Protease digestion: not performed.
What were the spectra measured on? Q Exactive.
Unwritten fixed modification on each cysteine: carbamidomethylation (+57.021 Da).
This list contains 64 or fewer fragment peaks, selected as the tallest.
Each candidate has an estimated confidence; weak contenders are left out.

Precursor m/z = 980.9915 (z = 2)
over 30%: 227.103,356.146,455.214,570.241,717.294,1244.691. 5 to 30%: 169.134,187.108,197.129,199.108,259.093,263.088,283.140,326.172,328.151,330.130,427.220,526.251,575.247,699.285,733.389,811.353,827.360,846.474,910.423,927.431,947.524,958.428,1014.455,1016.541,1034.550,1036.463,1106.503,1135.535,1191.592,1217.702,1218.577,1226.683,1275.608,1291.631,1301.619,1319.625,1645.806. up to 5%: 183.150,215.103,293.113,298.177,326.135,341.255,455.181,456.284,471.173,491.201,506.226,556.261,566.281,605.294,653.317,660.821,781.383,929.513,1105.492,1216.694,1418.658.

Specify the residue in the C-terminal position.
That is glutamate (E).

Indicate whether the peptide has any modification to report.
Modifications to report: none.

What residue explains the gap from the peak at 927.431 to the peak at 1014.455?
That is a gap of 87.024, so it matches serine (S) (residue mass 87.032).

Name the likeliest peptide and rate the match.
KVLDNYLTSPLPEEVDE
Certainty: 99%

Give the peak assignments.
y2 at 263.09, y4 at 491.20, y6 at 717.29, y8 at 927.43, y9 at 1014.46, b3 at 341.26, b4 at 456.28, b6 at 733.39, b7 at 846.47, b8 at 947.52, b9 at 1034.55, b11 at 1244.69, y6-H2O at 699.29, b8-H2O at 929.51, b9-H2O at 1016.54, b11-H2O at 1226.68, a11 at 1216.69, int. SPL at 298.18, int. PEE at 356.15, int. PEEV at 455.21, int. LDNY at 506.23, int. PLPEE at 566.28, int. PEEVD at 570.24

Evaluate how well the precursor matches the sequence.
A theoretical m/z of 980.9911 puts the error at +0.4 ppm.